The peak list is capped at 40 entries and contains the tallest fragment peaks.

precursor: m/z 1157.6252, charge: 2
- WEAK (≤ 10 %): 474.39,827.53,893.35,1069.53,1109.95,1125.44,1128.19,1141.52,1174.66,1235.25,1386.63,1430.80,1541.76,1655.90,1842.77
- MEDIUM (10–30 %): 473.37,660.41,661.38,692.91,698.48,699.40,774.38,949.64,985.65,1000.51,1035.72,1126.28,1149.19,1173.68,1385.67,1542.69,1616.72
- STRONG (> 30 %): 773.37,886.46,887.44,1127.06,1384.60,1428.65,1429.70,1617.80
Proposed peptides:
  [TMT6plex]-DWELLPSASTSAEPQPK[TMT6plex], high
Modifications: a TMT 6/10/11-plex tag on the N-terminus and a TMT 6/10/11-plex tag on K17 | Calculated monoisotopic mass: 2313.2258 Da | Mass error: +4.3 ppm | Explained intensity: 50% | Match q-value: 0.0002 | Organism: Mus musculus | Order not shown by the fragments: D1-E3, P6-A8, S9-T10, S11-A12, P14-Q15, P16-K17
Peak annotations: [(473.37, "y2"), (474.39, "y2 M+1"), (660.41, "b3"), (661.38, "b3 M+1"), (698.48, "y4"), (699.40, "y4 M+1"), (773.37, "b4"), (774.38, "b4 M+1"), (827.53, "y5"), (886.46, "b5"), (887.44, "b5 M+1"), (985.65, "y7"), (1069.53, "y8-NH3"), (1141.52, "b8"), (1173.68, "y9"), (1174.66, "y9 M+1"), (1428.65, "y12"), (1541.76, "y13"), (1616.72, "b13")]

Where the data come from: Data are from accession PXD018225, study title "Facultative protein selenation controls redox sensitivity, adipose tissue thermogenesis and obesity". The specimen is from Mus musculus. Tissue homogenized with TCEP and iodoacetamide or NEM alkylation, LysC/trypsin digestion, C18 SPE; nanoLC C18 180 min gradient, data-dependent MS/MS on Orbitrap (Fusion/Velos), some experiments with TMT SPS-MS3 quantitation. The proteins had been digested by trypsin. Recorded with CID fragmentation (instrument: LTQ Orbitrap Velos). Fragment m/z values are accurate only to about 0.5.